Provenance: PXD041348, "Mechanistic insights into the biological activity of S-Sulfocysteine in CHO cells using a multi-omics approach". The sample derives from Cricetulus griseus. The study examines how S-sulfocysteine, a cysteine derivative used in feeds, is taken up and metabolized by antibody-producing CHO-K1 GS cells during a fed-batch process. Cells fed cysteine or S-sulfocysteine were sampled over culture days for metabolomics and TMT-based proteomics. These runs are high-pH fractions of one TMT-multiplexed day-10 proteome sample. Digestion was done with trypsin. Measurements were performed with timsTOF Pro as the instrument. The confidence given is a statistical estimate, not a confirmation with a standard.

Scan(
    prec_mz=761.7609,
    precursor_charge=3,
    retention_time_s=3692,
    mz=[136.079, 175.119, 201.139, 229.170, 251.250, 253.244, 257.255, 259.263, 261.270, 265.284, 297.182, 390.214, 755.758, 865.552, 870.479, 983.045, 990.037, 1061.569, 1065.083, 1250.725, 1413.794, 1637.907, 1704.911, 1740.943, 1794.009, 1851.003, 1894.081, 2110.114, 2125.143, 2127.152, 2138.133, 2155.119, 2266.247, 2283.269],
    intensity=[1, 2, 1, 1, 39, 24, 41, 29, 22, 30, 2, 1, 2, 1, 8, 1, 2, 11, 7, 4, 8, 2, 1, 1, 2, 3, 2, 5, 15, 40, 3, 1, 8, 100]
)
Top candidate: (tmtpro)-QQEQK(tmtpro)YPQGVVSQR
Confidence: 0.90
Molecular formula: C87[13C]14H165N25[15N]4O30
Calculated mass: 2282.2628 Da
Error: -0.9 ppm
Explained intensity: 31%
Bond coverage: 5 of 13
Residues the ladder does not order: Q2-K5, P7-V11, S12-Q13
Marked peaks:
175.119	y(1)
390.214	y(3)
755.758	precursor-H2O+++
870.479	y(8)
1250.725	b(5)
1413.794	b(6)
1704.911	y(12)-H2O
1851.003	y(13)
1894.081	b(11)
2283.269	precursor